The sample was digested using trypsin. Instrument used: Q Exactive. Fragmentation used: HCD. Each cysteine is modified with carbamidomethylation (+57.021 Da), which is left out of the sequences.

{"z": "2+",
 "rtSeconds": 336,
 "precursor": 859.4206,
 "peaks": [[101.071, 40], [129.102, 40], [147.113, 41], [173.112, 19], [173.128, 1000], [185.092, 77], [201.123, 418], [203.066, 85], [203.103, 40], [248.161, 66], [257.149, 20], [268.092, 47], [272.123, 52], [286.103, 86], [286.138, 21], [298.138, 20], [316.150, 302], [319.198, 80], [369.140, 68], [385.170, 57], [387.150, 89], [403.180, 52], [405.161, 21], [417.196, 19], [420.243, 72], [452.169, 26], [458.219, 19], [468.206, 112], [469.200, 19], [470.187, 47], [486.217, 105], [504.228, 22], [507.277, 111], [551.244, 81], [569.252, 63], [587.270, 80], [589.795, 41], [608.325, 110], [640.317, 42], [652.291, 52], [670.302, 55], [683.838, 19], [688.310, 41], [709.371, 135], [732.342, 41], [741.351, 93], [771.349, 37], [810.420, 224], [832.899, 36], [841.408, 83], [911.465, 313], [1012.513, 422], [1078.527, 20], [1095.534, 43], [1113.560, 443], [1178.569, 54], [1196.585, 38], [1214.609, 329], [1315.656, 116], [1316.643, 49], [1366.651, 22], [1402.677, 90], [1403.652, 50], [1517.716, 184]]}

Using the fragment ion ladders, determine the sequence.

A neutral mass of 1716.827 Da follows from the precursor at m/z 859.4206 with charge 2+.

Reading from the C-terminal end, the y series starts at water plus a proton (19.018):
y1 147.113: +128.095 = K
y2 248.161: +101.048 = T
y3 319.198: +71.037 = A
y4 420.243: +101.045 = T
y5 507.277: +87.034 = S
y6 608.325: +101.048 = T
y7 709.371: +101.046 = T
y8 810.420: +101.049 = T
y9 911.465: +101.045 = T
y10 1012.513: +101.048 = T
y11 1113.560: +101.047 = T
y12 1214.609: +101.049 = T
y13 1315.656: +101.047 = T
y14 1402.677: +87.021 = S
y15 1517.716: +115.039 = D
Last y -> MH+ (whole peptide): 200.12 = a gap that may be L/I + S, or T + V (this step gives no order)

Take a proton (1.007) as the start and read the b series from the N-terminus:
b2 201.123: +200.116 = a gap that may be L/I + S, or T + V (this step gives no order)
b3 316.150: +115.027 = D
b4 403.180: +87.030 = S
b5 504.228: +101.048 = T

Partial sequence: {200.116}DSTTTTTTTTSTATK.

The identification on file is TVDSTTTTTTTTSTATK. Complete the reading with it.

The gap of 200.116 is TV, calculated 200.116.
Peptide mass: 1716.827 Da (calculated).

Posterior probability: 0.99
Peaks accounted for: 173.128 is a2, 1113.560 is y11, 1012.513 is y10, 201.123 is b2, 1214.609 is y12, 911.465 is y9, 316.150 is b3, 810.420 is y8, 1517.716 is y15, 709.371 is y7, 1315.656 is y13, 507.277 is y5, 608.325 is y6, 486.217 is b5-H2O, 1402.677 is y14, 203.066 is internal-DS, 319.198 is y3, 587.270 is b6-H2O, 185.092 is internal-TT-H2O, 420.243 is y4, 248.161 is y2, 385.170 is b4-H2O, 403.180 is b4, 147.113 is y1, 688.310 is b7-H2O, 203.103 is internal-TT, 129.102 is y1-H2O, 504.228 is b5, 405.161 is internal-DSTT, 298.138 is b3-H2O